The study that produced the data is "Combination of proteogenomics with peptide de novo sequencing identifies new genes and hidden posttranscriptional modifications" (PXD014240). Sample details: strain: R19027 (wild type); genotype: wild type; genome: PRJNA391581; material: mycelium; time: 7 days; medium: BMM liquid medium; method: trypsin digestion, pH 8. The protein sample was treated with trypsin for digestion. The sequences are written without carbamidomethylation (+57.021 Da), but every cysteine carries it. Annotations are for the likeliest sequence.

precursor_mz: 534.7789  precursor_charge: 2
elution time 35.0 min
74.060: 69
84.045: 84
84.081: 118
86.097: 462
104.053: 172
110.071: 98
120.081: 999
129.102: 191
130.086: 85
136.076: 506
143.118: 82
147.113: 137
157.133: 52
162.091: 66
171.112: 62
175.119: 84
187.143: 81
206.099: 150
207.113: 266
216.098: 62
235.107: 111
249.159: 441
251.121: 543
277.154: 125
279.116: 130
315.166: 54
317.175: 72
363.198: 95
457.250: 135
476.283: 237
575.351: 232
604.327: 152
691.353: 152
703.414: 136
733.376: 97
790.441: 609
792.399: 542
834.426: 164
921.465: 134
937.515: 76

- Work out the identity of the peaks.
  - 175.12: y1 +R
- 363.20: y3 +TS
- 476.28: y4 +I
- 575.35: y5 +V
- 703.41: y6 +Q
- 790.44: y7 +S
- 937.52: y8 +F
- 279.12: b2 +MF
- 251.12: a2
- 207.11: internal-FS-CO
- 216.10: internal-SQ
- 235.11: internal-FS
- 315.17: internal-SQV
- 74.06: imm(T)
- 84.05: imm(Q-NH3)
- 86.10: imm(L/I)
- 104.05: imm(M)
- 120.08: imm(F)

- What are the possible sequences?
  {"MFSQVITSR": "99%"}

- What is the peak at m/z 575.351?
  Assignment for m/z 575.351: y5, i.e. the last 5 residues (VITSR), charge 1+.

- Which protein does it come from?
  Uncharacterized protein (SMACR_01936, A0A8S8ZI57), residues 354 to 362.

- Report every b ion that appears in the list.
  b2.